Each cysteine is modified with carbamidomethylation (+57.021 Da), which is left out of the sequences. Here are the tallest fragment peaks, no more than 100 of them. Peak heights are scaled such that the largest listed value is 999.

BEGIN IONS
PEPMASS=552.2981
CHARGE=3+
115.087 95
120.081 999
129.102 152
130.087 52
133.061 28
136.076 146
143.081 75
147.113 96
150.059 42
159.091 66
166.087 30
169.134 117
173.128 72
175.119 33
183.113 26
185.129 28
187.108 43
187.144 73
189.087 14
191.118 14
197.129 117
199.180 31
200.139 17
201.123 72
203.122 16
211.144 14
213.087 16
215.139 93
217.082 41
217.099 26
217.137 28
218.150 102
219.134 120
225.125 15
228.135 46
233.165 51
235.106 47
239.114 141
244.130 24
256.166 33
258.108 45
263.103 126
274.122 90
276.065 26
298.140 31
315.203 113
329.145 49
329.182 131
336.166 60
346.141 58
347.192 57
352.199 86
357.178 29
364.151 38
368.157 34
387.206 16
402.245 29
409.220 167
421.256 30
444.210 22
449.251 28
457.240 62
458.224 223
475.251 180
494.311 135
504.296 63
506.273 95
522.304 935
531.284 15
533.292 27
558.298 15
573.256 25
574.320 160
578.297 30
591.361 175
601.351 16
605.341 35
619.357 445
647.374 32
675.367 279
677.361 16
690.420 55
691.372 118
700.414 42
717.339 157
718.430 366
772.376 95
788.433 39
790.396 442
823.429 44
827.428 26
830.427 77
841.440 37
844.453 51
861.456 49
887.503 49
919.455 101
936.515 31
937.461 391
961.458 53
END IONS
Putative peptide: THLGLPVFDTVQEAK (99%)
PTMs: none
Mass error: -0.1 ppm
Intensity explained: 71%
Bonds covered: 13 of 14
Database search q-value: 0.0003
Source protein: Succinate--CoA ligase [ADP/GDP-forming] subunit alpha, mitochondrial (NEMVEDRAFT_v1g246109, A7SLY9)
Position in protein: 74-88
Taxon: Nematostella vectensis
Order not shown by the fragments: T1-H2
What each peak is:
y1 +K 147.113
y2 +A 218.150
y3 +E 347.192
y4 +Q 475.251
y5 +V 574.320
y6 +T 675.367
y7 +D 790.396
y8 +F 937.461
b2 +TH 239.114
b3 +L 352.199
b4 +G 409.220
b5 +L 522.304
b6 +P 619.357
b7 +V 718.430
y1-H2O 129.102
y1-NH3 130.087
y2-H2O 200.139
y2-NH3 201.123
y3-H2O 329.182
y4-H2O 457.240
y4-NH3 458.224
y8-H2O 919.455
b5-H2O 504.296
b6-H2O 601.351
b7-H2O 700.414
a5 494.311
a6 591.361
internal-PV-CO 169.134
internal-DT-CO 189.087
internal-PV 197.129
internal-LP 211.144
internal-DT 217.082
internal-VQ 228.135
internal-FD-CO 235.106
internal-QE 258.108
internal-FD 263.103
internal-QEA 329.145
internal-FDT-H2O 346.141
internal-VQE 357.178
internal-FDT 364.151
internal-HLGL 421.256
internal-DTVQ 444.210
Imm-F 120.081

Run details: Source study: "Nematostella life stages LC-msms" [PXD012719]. Source species: Nematostella vectensis. enzyme=trypsin. Instrument: Q Exactive. Processing: isotope clusters collapsed and converted to charge 1; other peaks left as measured.